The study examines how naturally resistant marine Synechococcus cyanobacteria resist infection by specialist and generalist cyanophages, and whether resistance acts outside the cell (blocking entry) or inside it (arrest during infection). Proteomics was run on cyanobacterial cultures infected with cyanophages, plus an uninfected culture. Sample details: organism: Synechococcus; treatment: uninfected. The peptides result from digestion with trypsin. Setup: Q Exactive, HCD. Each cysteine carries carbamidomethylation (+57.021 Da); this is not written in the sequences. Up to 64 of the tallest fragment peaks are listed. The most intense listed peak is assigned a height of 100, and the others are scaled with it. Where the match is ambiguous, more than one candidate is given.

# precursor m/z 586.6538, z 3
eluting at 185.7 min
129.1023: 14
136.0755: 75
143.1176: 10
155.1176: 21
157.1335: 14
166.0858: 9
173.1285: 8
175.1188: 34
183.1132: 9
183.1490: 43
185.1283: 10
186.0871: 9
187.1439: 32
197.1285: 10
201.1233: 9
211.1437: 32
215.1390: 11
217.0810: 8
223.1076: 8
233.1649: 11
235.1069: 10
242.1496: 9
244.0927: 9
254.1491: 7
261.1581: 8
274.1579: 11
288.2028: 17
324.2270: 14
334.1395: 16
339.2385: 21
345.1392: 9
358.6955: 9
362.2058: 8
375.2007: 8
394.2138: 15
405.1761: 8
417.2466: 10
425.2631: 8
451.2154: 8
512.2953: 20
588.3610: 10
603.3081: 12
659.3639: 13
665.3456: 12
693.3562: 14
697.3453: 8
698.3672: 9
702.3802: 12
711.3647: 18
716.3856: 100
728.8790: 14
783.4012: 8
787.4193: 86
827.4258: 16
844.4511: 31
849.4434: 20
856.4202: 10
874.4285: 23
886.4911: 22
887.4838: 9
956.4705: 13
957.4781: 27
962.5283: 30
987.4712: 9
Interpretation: GGASSLGVATLQEGLELR (prob. 0.90)
Mods: none | Monoisotopic mass: 1756.9319 Da | Precursor error: +4.3 ppm
Explained peaks:
m/z 175.1188: y(1)
m/z 844.4511: y(7)
m/z 288.2028: y(2)
m/z 827.4258: y(7)-NH3
m/z 417.2466: y(3)
m/z 186.0871: b(3)
m/z 783.4012: b(10)-H2O